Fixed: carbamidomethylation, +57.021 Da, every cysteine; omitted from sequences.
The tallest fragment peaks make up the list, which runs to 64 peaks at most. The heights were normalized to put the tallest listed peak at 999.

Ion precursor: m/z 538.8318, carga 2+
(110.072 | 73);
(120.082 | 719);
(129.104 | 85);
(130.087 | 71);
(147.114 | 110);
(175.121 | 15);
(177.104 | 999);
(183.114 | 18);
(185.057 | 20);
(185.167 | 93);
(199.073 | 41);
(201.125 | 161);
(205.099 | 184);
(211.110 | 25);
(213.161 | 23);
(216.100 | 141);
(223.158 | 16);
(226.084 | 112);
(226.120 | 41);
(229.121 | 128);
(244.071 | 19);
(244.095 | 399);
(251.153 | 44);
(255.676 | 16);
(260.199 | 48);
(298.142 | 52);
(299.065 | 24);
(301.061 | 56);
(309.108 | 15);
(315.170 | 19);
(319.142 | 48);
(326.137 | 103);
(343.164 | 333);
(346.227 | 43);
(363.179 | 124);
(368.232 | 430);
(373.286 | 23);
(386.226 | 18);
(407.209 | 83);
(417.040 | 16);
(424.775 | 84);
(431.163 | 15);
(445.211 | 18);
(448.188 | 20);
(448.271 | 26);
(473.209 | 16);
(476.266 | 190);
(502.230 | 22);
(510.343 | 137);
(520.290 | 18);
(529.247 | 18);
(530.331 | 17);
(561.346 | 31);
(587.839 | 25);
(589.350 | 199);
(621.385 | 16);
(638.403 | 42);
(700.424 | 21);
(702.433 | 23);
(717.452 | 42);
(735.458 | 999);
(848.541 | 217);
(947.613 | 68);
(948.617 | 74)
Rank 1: EVIPQHLLK (very strong)
Modified residues: none | Elemental formula: C50H85N13O13 | Stretches of unproven order: none
Peak labels:
110.07,imm(H)
129.10,y1-H2O
130.09,y1-NH3
147.11,y1
201.13,a2
211.11,b2-H2O
229.12,b2
255.68,y4 2+
260.20,y2
363.18,int(PQH)
368.23,y6 2+
373.29,y3
424.78,y7 2+
476.27,int(IPQH)
510.34,y4
589.35,int(PQHLL)
638.40,y5
735.46,y6
848.54,y7
947.61,y8
948.62,y8 13C

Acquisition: The sample originates from Homo sapiens. The technique used to fragment the peptides was HCD.